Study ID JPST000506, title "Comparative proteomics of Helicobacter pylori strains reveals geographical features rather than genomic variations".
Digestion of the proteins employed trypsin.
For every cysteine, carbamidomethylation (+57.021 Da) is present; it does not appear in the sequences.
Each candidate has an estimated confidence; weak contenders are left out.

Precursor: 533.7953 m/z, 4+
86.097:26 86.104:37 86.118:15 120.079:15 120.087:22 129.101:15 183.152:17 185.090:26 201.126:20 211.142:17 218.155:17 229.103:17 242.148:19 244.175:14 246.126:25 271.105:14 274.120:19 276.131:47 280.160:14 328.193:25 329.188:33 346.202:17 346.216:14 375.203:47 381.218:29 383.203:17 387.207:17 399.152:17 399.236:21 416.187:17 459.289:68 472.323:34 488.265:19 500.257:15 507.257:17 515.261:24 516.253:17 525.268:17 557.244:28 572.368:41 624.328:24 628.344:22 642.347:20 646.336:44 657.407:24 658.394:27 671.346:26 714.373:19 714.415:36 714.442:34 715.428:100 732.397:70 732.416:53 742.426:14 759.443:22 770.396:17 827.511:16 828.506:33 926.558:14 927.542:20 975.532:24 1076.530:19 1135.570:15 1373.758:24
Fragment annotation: 346.202 y_3 +QAK | 459.289 y_4 +L | 572.368 y_5 +L | 732.416 y_6 +C | 975.532 y_9 +GSV | 488.265 y_9²⁺ | 1373.758 y_13 | 276.131 b_2 +FQ | 375.203 b_3 +V | 759.443 b_7 | 129.101 y_1-H2O | 201.126 y_2-NH3 | 329.188 y_3-NH3 | 628.344 b_6-H2O | 742.426 b_7-NH3 | 387.207 CLL internal | 515.261 CLLQ internal | 86.097 Imm-L/I | 120.079 Imm-F
Best candidate: FQVISALPSLTGSVCLLQAK
Probability: 0.90
Other possibilities: -
Modified residues: only the fixed ones | Chemical formula: C96H162N24O28S | Error: -8.9 ppm | Bond coverage: 8 of 19 | Residues the ladder does not order: F1-Q2, I4-L7, P8-T11, G12-V14, Q18-K20